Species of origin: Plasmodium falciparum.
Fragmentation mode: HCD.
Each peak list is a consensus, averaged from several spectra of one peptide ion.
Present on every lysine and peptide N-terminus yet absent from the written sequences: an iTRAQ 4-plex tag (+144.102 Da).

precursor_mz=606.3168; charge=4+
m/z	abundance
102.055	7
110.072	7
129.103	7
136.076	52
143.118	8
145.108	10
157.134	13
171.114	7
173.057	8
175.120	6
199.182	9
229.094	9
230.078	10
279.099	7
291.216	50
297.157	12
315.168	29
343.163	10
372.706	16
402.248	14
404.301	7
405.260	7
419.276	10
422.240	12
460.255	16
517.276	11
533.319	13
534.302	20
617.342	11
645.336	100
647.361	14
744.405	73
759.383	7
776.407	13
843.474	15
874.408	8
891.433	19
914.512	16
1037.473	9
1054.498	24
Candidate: VTDGQVVAIGNGIYDENNQK
Match probability: 99%
Lower-ranked matches: none
Modified residues: only the fixed ones
Ions assigned: imm E at 102.06, imm Y at 136.08, int. VA-CO at 143.12, cleaved tag at 145.11, int. VA at 171.11, int. DG at 173.06, int. NN at 229.09, int. YD at 279.10, y1 at 291.22, y2-NH3 at 402.25, y2 at 419.28, b3 at 460.26, b4 at 517.28, y3 at 533.32, a5 at 617.34, b5 at 645.34, y4 at 647.36, b6 at 744.41, y5-NH3 at 759.38, y5 at 776.41, b7 at 843.47, y6-NH3 at 874.41, y6 at 891.43, b8 at 914.51, y7-NH3 at 1037.47, y7 at 1054.50